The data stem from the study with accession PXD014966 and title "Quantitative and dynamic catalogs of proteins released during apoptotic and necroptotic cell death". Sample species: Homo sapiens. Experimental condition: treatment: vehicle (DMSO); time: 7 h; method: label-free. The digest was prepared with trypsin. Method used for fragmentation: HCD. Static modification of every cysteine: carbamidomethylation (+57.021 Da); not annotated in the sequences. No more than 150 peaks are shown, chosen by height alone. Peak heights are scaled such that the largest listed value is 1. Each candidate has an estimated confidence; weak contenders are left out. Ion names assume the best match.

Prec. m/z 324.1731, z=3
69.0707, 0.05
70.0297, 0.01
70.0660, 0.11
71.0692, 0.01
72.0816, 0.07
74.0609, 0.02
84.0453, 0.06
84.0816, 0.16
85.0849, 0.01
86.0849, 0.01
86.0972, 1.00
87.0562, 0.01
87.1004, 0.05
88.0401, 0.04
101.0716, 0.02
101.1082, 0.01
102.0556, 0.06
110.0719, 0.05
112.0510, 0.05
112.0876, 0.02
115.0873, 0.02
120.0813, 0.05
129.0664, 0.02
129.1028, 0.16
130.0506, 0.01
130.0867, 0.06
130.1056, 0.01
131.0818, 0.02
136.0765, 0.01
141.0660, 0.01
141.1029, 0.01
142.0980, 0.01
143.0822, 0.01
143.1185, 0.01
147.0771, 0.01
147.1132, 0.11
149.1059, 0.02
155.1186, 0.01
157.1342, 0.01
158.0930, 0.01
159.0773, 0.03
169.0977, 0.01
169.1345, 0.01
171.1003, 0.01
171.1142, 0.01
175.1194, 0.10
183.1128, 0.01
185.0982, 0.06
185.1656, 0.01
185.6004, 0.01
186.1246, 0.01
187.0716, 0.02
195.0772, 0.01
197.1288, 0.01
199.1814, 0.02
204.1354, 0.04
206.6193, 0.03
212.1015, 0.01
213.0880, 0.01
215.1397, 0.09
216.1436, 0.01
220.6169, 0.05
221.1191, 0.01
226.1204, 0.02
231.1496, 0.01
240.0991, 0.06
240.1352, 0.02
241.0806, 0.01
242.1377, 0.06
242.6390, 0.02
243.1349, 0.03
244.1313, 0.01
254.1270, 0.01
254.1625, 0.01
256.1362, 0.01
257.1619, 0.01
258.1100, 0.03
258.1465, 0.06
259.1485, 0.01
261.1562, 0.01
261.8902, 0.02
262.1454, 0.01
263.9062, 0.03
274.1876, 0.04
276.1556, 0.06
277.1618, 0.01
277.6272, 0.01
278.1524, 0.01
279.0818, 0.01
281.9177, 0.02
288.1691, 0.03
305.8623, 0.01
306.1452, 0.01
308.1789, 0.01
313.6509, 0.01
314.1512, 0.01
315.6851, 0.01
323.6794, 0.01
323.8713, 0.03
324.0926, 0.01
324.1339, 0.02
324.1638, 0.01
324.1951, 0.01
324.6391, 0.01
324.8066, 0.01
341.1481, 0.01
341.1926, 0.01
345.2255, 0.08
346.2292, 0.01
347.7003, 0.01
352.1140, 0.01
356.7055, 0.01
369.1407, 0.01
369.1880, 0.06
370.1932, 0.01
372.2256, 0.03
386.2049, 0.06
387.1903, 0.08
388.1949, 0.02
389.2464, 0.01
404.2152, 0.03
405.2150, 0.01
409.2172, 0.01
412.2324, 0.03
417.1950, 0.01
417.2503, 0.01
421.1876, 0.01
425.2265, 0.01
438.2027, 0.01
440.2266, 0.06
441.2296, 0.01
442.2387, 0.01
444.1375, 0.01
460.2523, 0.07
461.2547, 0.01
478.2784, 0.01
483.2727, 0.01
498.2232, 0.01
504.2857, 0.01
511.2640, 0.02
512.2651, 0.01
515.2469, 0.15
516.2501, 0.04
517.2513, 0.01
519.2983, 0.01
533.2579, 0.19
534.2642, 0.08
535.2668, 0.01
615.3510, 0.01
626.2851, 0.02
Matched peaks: 70.0660 is P immonium, 71.0692 is P immonium 13C, 72.0816 is V immonium, 88.0401 is D immonium, 112.0876 is R-NH3 immonium, 158.0930 is y1-NH3, 175.1194 is y1, 185.0982 is b3 2+, 185.6004 is b3 2+ 13C, 212.1015 is b4-NH3 2+, 220.6169 is b4 2+, 221.1191 is b4 2+ 13C, 254.1625 is b2, 256.1362 is b5 2+, 257.1619 is y2-NH3, 274.1876 is y2, 313.6509 is b6 2+, 314.1512 is b6 2+ 13C, 341.1926 is a3, 345.2255 is y3, 346.2292 is y3 13C, 369.1880 is b3, 370.1932 is b3 13C, 412.2324 is a4, 440.2266 is b4, 441.2296 is b4 13C, 442.2387 is y4-H2O, 460.2523 is y4, 461.2547 is y4 13C, 511.2640 is b5, 512.2651 is b5 13C, 626.2851 is b6
Top hit: PRDAADAVR - 99%
Molecular formula: C39H67N15O14 | Calculated mass: 969.4992 Da | Share of listed intensity explained: 20% | Bonds covered: 7 of 8 | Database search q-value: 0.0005 | From protein: Serine/arginine-rich splicing factor 3 (SRSF3, P84103) | Position in protein: 56-64 | Precursor neutral mass: 969.497 Da | Termini: one end was not made by the enzyme | Order not fixed by the main ion series: P1-R2